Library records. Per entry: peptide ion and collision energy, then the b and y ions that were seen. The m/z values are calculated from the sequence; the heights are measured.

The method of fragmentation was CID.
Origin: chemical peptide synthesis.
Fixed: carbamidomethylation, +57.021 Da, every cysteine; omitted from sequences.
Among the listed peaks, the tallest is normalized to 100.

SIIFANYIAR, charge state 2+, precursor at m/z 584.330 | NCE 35
484.272 ... 100 = y(8)^2; 854.452 ... 95 = y(7); 967.536 ... 70 = y(8); 707.383 ... 49 = y(6); 636.346 ... 33 = y(5); 314.207 ... 31 = b(3); 201.123 ... 27 = b(2); 461.276 ... 27 = b(4)
532.313 ... 26 = b(5); 359.240 ... 24 = y(3); 246.156 ... 23 = y(2); 540.814 ... 20 = y(9)^2; 522.303 ... 17 = y(4); 922.503 ... 16 = b(8); 809.419 ... 13 = b(7); 993.540 ... 13 = b(9)
646.356 ... 11 = b(6); 175.119 ... 10 = y(1); 427.730 ... 5 = y(7)^2; 354.195 ... 2 = y(6)^2

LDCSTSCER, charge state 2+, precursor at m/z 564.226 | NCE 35
450.171 ... 100 = y(7)^2; 739.304 ... 53 = y(6); 899.335 ... 39 = y(7); 551.224 ... 38 = y(4); 652.272 ... 33 = y(5); 389.149 ... 25 = b(3); 464.192 ... 14 = y(3); 507.684 ... 12 = y(8)^2
229.118 ... 9 = b(2); 1014.362 ... 8 = y(8); 476.181 ... 6 = b(4); 304.162 ... 5 = y(2); 953.334 ... 5 = b(8); 175.119 ... 4 = y(1); 577.229 ... 4 = b(5); 664.261 ... 4 = b(6)
276.116 ... 3 = y(4)^2; 824.291 ... 1 = b(7)

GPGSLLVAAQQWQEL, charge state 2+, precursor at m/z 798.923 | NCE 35
973.474 ... 100 = y(8); 624.372 ... 82 = b(7); 766.446 ... 57 = b(9); 831.400 ... 38 = y(6); 894.504 ... 37 = b(10); 695.409 ... 35 = b(8); 902.437 ... 35 = y(7); 703.341 ... 31 = y(5)
1336.701 ... 30 = b(13); 1022.563 ... 29 = b(11); 1072.542 ... 26 = y(9); 1208.642 ... 24 = b(12); 575.282 ... 17 = y(4); 525.303 ... 16 = b(6); 1185.626 ... 8 = y(10); 389.203 ... 7 = y(3)
1298.710 ... 6 = y(11); 412.219 ... 4 = b(5); 261.145 ... 3 = y(2); 299.135 ... 2 = b(4); 1465.743 ... 1 = b(14)

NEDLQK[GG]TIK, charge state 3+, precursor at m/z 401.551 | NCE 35
480.280 ... 100 = y(7)^2; 544.801 ... 79 = y(8)^2; 422.766 ... 38 = y(6)^2; 361.245 ... 32 = y(3); 302.195 ... 28 = y(4)^2; 244.093 ... 25 = b(2); 472.204 ... 16 = b(4); 366.224 ... 15 = y(5)^2
147.113 ... 14 = y(1); 603.382 ... 14 = y(4); 260.197 ... 12 = y(2); 359.120 ... 9 = b(3); 528.770 ... 6 = b(8)^2; 600.262 ... 6 = b(5); 130.602 ... 5 = y(2)^2; 421.704 ... 5 = b(6)^2
731.441 ... 3 = y(5); 181.126 ... 2 = y(3)^2

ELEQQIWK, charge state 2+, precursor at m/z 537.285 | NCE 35
333.192 ... 100 = y(2); 574.335 ... 55 = y(4); 702.393 ... 41 = y(5); 446.276 ... 35 = y(3); 831.436 ... 25 = y(6); 416.222 ... 12 = y(6)^2; 927.457 ... 9 = b(7); 741.378 ... 8 = b(6)
243.134 ... 5 = b(2); 351.700 ... 5 = y(5)^2; 372.177 ... 3 = b(3); 472.764 ... 2 = y(7)^2; 500.235 ... 2 = b(4); 628.294 ... 2 = b(5)